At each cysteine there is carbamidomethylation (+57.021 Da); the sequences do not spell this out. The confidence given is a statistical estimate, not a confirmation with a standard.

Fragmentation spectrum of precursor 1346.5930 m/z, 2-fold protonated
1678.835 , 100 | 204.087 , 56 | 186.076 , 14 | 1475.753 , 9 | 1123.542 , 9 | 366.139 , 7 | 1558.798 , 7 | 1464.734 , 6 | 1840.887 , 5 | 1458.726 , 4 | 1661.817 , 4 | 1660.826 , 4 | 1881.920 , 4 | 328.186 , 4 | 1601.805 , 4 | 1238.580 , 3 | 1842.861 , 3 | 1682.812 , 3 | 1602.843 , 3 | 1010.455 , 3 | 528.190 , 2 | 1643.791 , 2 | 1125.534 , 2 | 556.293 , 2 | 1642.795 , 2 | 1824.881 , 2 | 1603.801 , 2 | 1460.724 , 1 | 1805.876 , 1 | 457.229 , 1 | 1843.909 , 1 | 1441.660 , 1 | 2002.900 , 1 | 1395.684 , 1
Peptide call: unidentified
Precursor neutral mass: 2691.171 Da

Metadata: The biological material was derived from Ovis aries. Recorded for this sample: strain: hair sheep. Digested with trypsin. Data were collected on Q Exactive Plus.